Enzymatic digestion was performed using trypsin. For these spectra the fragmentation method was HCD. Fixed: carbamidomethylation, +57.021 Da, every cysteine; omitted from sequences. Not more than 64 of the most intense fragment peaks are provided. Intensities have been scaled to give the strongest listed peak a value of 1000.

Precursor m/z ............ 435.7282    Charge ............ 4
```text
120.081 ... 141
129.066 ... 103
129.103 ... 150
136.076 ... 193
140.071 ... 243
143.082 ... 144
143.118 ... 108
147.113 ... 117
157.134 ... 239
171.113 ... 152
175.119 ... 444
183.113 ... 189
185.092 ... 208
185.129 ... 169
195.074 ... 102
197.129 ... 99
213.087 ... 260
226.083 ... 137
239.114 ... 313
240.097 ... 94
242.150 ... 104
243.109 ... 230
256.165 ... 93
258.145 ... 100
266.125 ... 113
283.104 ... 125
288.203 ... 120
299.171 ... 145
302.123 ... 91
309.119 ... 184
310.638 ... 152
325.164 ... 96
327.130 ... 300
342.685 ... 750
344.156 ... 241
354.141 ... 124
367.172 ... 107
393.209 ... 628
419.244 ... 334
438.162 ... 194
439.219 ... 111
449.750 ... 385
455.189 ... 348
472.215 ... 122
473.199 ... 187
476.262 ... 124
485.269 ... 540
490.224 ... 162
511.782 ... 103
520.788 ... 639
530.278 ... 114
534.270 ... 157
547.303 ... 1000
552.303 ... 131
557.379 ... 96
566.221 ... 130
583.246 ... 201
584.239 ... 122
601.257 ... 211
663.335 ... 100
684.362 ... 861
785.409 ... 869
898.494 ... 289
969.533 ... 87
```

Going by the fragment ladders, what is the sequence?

Precursor m/z 435.7282, charge 4+, neutral mass 1738.884 Da.

Take water plus a proton (19.018) as the start and read the y series from the C-terminus:
y1 175.119: +156.101 = R
y2 288.203: +113.084 = L/I
y3 419.244: +131.041 = M
y4 547.303: +128.059 = Q
y5 684.362: +137.059 = H
y6 785.409: +101.047 = T
y7 898.494: +113.085 = L/I
y8 969.533: +71.039 = A
The last y ion falls 770.36 short of MH+, which corresponds to a gap of unknown composition

b series, N-terminal end first, starting from the mass of a proton (1.007):
b ion 473.199: +472.192 = a gap of unknown composition
b ion 601.257: +128.058 = Q

From b 601.257, y 969.533 and the neutral mass: 170.11 = a gap that could be A + V, or G + L/I

Putting the steps together: (472.192 Da)Q(170.11 Da)ALTHQMLR. This is not a full sequence. Any L could be I.

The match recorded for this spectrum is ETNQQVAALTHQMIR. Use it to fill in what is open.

ETNQ accounts for the 472.192 gap (calc. 472.192).
VA accounts for the 170.11 gap (calc. 170.106).
The peptide's calculated mass is 1738.878 Da.

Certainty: 99%
Peak identities: y4 at 547.303, y6 at 785.409, y5 at 684.362, y5 2+ at 342.685, y9 2+ at 520.788, y6 2+ at 393.209, y8 2+ at 485.269, y1 at 175.119, y7 2+ at 449.750, b4-H2O at 455.189, y3 at 419.244, int TH at 239.114, b3-H2O at 327.130, y7 at 898.494, b2-H2O at 213.087, int TNQ at 344.156, int AL-CO at 157.134, int NQ at 243.109, b5 at 601.257, b5-H2O at 583.246, b4 at 473.199, int AL at 185.129, int VA at 171.113, int QVA at 299.171, int AA at 143.082, y8-H2O 2+ at 476.262, int TNQQ at 472.215, y2 at 288.203, y4-NH3 at 530.278, int HQ at 266.125, int VA-CO at 143.118, int THQ at 367.172, int VAA at 242.150, y9-H2O 2+ at 511.782, int AAL at 256.165, y8 at 969.533